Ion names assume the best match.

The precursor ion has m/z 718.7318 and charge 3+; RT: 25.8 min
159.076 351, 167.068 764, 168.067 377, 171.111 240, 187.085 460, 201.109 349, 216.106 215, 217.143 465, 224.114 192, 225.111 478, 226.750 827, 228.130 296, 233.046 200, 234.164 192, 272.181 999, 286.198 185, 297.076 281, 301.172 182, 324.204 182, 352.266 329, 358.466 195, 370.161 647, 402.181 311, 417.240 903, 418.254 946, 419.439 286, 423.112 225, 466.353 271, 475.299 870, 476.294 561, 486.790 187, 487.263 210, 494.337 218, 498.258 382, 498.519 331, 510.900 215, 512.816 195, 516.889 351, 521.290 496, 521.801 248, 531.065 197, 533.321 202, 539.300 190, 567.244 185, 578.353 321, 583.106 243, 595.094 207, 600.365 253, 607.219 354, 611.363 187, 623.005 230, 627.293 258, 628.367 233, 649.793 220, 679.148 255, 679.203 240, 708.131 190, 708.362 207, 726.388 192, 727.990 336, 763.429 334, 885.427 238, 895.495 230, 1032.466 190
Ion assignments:
159.076	b2
201.109	y3^2+
216.106	b3
272.181	y2
402.181	b4
498.258	y4
600.365	a6
611.363	y5
628.367	b6
708.362	y6-NH3
895.495	b9
Proposed peptides:
1) SAGWIIPIGLLFC[+58.0055]NLPEPR, 0.90
Precursor neutral mass: 2153.174 Da

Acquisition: Sample details: treatment: dexamethasone + fluoxetine. The protease used was trypsin. Precursor fragmentation: CID.